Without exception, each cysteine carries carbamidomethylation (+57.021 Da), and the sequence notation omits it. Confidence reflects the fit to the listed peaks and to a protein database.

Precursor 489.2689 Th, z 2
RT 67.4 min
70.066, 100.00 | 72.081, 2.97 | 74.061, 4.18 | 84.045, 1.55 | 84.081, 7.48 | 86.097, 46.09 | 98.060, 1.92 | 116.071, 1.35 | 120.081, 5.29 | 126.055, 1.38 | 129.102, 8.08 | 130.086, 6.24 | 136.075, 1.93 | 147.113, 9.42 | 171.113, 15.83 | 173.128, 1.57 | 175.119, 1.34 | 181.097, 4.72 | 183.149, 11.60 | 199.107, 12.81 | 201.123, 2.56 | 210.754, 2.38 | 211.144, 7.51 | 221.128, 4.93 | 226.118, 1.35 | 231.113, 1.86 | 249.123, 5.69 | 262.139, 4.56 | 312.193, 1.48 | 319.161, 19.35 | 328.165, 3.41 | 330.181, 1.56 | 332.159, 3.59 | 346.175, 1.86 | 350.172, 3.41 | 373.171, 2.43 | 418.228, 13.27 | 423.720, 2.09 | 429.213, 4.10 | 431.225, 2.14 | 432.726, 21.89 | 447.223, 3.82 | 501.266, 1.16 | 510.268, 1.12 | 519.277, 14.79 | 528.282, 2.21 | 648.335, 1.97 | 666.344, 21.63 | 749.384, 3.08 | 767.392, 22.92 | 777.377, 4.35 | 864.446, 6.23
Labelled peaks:
mz,ion
147.113,y1 +K
262.139,y2 +D
319.161,y3 +G
418.228,y4 +V
519.277,y5 +T
666.344,y6 +F
767.392,y7 +T
864.446,y8 +P
432.726,y8++
211.144,b2 +LP
312.193,b3 +T
129.102,y1-H2O
130.086,y1-NH3
501.266,y5-H2O
648.335,y6-H2O
749.384,y7-H2O
423.720,y8-H2O++
183.149,a2
171.113,PT-CO internal
173.128,TV-CO internal
181.097,PT-H2O internal
199.107,PT internal
201.123,TV internal
221.128,TF-CO internal
231.113,TF-H2O internal
249.123,TF internal
328.165,PTF-H2O internal
332.159,TFT-H2O internal
346.175,PTF internal
350.172,TFT internal
373.171,TVGD internal
447.223,PTFT internal
70.066,imm P
72.081,imm V
74.061,imm T
84.081,imm K-NH3
86.097,imm L/I
120.081,imm F
Ranking:
1) LPTFTVGDK (confidence 99%)
Mods: none
Calculated monoisotopic mass: 976.5229 Da
Explained intensity: 93%
Backbone bonds with an ion: 8 of 8
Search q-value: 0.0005
Measured neutral mass: 976.523 Da
Residues whose order the peaks leave open: none

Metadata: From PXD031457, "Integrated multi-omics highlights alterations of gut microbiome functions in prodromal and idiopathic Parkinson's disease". Recorded for this sample: organism: human gut metagenome; material: feces; clinical group: idiopathic REM sleep behaviour disorder. The proteins were cleaved with trypsin. The peptides were measured on Q Exactive HF.